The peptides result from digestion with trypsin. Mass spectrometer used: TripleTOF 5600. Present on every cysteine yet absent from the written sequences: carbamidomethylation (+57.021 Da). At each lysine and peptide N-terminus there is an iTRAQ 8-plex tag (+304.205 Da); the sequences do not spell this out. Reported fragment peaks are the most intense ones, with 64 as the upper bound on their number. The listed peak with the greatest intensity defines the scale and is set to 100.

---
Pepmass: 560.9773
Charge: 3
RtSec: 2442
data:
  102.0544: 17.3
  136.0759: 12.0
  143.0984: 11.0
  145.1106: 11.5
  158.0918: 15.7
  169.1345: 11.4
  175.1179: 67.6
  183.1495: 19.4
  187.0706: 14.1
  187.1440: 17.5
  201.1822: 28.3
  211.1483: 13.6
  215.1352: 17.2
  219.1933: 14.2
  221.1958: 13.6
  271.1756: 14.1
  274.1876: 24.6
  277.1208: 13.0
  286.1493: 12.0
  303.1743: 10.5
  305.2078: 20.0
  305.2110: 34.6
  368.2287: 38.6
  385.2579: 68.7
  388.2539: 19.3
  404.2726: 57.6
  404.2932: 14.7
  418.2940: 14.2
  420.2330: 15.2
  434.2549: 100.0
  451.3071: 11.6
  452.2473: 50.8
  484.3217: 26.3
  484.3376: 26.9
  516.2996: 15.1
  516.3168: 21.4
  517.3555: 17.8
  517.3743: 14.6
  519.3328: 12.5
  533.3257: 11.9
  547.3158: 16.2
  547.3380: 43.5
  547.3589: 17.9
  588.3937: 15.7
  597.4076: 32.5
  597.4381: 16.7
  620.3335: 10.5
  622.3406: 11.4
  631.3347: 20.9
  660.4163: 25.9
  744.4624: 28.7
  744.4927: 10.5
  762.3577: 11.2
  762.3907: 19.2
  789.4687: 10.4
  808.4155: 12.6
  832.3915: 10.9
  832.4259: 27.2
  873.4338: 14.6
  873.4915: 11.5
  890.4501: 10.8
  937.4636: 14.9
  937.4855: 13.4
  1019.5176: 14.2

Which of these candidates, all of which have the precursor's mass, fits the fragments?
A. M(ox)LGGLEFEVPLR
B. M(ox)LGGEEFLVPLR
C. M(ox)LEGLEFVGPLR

Choose B, M(ox)LGGEEFLVPLR. The b and y ions that match come to 4 for A, 8 for B and 4 for C.

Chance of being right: 99%
Ions assigned: 385.2579 y3, 175.1179 y1, 452.2473 b1, 368.2287 y3-17, 305.2110 whole tag, 597.4076 y5, 744.4624 y6, 484.3217 y4, 102.0544 imm. E, 547.3158 b2-18, 158.0918 y1-17, 937.4636 b6, 271.1756 y2-17, 808.4155 b5